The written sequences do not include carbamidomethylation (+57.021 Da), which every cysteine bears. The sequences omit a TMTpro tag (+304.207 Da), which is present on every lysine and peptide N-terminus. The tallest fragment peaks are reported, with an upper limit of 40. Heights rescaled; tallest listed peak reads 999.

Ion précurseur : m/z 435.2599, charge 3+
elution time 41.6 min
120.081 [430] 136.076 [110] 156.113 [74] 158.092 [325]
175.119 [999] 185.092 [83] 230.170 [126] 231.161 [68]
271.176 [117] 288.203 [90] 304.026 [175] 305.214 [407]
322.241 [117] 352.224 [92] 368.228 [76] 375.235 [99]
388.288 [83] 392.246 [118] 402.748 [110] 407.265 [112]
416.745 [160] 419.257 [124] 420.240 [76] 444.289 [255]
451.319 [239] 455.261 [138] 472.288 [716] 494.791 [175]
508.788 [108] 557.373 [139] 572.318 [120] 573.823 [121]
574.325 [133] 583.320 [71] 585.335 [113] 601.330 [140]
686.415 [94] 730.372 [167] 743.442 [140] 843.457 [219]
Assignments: y1-17 at 158.09 | y1 at 175.12 | int. PS at 185.09 | b1^2 at 231.16 | y2-17 at 271.18 | y2 at 288.20 | tag ion at 305.21 | b3^2 at 352.22 | y3 at 375.24 | b4^2 at 416.75 | y4-17 at 455.26 | y4 at 472.29 | b6^2 at 508.79 | b2-17 at 557.37 | y5-18 at 583.32 | y5 at 601.33 | b3-17 at 686.42 | y6 at 730.37 | y7 at 843.46
Best candidate: RLEEPSLR
Est. probability: 99%
Modifications: only the fixed ones
Chemical formula: C50[13C]7H99N15[15N]2O17
Theoretical neutral mass: 1302.7580 Da
Share of listed intensity explained: 58%
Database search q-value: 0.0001
Protein match: Dynamin-1-like protein (Dnm1l, O35303)
Species: Rattus norvegicus
Observed mass: 1302.758 Da
Order not shown by the fragments: none

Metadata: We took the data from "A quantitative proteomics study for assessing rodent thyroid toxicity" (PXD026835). Species of origin: Rattus norvegicus. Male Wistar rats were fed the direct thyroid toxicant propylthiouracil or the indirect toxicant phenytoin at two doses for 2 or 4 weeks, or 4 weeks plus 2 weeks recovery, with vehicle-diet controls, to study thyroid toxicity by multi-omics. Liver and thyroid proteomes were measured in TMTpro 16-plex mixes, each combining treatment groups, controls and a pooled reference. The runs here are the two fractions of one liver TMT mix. Sample details: strain: Wistar (RjHan:WI), male; material: liver; fraction: 2. The sample was digested using trypsin. Spectra were acquired by HCD fragmentation; the instrument was Q Exactive HF.